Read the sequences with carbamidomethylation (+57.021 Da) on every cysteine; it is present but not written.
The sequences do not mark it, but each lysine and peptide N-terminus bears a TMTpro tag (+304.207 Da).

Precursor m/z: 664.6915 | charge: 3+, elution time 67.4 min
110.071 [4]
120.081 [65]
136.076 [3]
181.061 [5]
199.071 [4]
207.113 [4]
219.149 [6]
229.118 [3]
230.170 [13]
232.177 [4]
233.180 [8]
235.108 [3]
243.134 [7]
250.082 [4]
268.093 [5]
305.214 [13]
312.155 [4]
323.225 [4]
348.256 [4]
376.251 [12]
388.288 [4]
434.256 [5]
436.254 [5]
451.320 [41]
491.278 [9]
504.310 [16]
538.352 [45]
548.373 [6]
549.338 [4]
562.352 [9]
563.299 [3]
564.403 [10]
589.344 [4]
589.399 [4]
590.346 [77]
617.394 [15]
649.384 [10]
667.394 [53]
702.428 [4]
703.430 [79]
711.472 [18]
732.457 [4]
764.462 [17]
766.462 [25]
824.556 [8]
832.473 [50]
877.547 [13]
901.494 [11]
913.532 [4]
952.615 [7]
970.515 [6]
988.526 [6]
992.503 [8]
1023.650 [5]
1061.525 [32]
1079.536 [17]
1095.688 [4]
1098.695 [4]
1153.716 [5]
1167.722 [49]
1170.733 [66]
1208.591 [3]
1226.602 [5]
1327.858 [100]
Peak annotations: 451.320 y1 +K; 538.352 y2 +S; 667.394 y3 +Q(deam); 766.462 y4 +V; 913.532 y5 +F; 434.256 b1 +E; 491.278 b2 +G; 590.346 b3 +V; 703.430 b4 +I; 832.473 b5 +E; 992.503 b6 +C; 1079.536 b7 +S; 1226.602 b8 +F; 649.384 y3-H2O; 1061.525 b7-H2O; 1208.591 b8-H2O; 562.352 a3; 207.113 int(SF-CO); 229.118 int(VQ(deam)); 235.108 int(SF); 243.134 int(IE); 120.081 imm F; 305.214 intact tag
Rank 1: EGVIECSFVQ(deam)SK, almost certain, 99%
Modifications: deamidation on Q10; Formula: C75[13C]14H144N16[15N]4O28S; Calculated mass: 1991.0531 Da; Precursor mass error: -0.2 ppm; Matched intensity: 54%; Backbone bonds with an ion: 11 of 11; Observed mass: 1991.053 Da; Order not shown by the fragments: none

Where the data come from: organism=Rattus norvegicus. Recorded for this sample: material: hippocampus; time: aged (70 weeks old at start); tmt mix: ethanol gavage and water gavage rats; fraction: 20. The digest was prepared with trypsin. Instrument for these spectra: Q Exactive HF.